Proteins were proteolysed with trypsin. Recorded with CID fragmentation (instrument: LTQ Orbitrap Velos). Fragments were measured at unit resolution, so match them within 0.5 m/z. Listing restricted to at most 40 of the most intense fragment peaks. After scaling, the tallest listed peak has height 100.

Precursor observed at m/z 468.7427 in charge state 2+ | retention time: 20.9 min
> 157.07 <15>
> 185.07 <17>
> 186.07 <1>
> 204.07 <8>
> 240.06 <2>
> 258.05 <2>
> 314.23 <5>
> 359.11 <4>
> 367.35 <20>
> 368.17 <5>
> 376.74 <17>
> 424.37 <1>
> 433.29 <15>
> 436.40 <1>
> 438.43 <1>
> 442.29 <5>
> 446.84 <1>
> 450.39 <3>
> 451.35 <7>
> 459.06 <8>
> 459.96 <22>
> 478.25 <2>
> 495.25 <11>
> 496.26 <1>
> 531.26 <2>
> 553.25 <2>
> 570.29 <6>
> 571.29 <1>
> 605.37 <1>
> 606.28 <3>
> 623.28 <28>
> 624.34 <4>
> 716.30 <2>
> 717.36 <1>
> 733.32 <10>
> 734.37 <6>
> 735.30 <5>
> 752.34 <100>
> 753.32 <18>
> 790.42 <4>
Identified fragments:
204.07	y2
495.25	y4
623.28	y5
752.34	y6
376.74	y6(2+)
433.29	y7(2+)
185.07	b2
314.23	b3
442.29	b4
570.29	b5
733.32	b6
790.42	b7
606.28	y5-17
716.30	b6-17
157.07	a2
459.96	p-18(2+)
496.26	y4 iso1
571.29	b5 iso1
624.34	y5 iso1
717.36	b6-17 iso1
753.32	y6 iso1
Assignment: ALEQQYGK, 99%
Calculated monoisotopic mass: 935.4712 Da; Precursor error: -0.4 ppm; Share of listed intensity explained: 80%; Cleavages seen: 7 of 7; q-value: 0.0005; Precursor neutral mass: 935.471 Da; Order taken from the database: none